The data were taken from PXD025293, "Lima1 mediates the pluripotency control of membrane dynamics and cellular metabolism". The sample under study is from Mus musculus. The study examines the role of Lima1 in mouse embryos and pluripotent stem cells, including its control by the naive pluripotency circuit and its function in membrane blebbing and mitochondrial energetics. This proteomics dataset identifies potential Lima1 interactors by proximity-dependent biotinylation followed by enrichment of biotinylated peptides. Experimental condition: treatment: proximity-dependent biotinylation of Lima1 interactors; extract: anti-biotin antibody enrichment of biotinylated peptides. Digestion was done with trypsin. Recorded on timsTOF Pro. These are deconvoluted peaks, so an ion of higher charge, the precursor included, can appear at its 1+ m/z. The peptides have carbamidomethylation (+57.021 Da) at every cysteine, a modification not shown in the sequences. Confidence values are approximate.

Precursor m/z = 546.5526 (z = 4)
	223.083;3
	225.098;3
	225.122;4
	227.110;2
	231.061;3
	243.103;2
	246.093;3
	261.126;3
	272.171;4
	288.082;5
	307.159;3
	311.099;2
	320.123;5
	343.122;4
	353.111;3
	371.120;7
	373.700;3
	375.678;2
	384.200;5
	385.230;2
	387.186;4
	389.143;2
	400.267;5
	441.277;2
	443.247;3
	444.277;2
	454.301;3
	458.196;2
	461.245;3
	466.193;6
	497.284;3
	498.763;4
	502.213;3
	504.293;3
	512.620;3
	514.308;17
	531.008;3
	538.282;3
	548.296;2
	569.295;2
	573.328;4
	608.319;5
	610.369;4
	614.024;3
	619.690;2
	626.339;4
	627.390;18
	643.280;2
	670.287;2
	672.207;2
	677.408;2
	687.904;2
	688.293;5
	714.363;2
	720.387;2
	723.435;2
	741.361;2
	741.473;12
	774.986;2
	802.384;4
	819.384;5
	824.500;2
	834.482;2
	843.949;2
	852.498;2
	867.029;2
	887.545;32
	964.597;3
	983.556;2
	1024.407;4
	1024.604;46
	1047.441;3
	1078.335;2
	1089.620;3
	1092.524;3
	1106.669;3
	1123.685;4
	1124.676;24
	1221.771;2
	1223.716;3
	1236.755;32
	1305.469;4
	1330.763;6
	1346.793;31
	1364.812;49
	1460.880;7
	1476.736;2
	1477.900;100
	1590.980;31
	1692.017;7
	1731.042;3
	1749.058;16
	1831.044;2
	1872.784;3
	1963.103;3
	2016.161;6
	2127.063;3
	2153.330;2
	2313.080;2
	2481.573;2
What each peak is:
- y(2), 272.171
- y(3), 400.267
- y(4), 514.308
- y(5), 627.390
- y(7), 887.545
- y(7)^2+, 444.277
- y(8), 1024.604
- y(9), 1123.685
- y(10), 1236.755
- y(11), 1364.812
- y(12), 1477.900
- y(13), 1590.980
- y(14), 1692.017
- y(15), 1749.058
- b(3), 320.123
- b(8), 819.384
- y(4)-NH3, 497.284
- y(5)-NH3, 610.369
- y(8)-NH3^2+, 504.293
- y(12)-NH3, 1460.880
- y(15)-H2O, 1731.042
- b(7)-H2O, 688.293
- int DD, 231.061
- int DDG, 288.082
- int VHF, 384.200
- int DGTL, 387.186
- int LQIV, 454.301
Leading candidate: GFDDGTLLQIVHFLLNKPR
Reliability: confident
Next best: -
Chemical formula: C101H159N27O27
Calculated mass: 2182.1899 Da
Precursor mass error: -3.9 ppm
Share of listed intensity explained: 61%
Backbone bonds with an ion: 14 of 18
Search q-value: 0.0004
Order taken from the database: G1-D3, F13-L14, P18-R19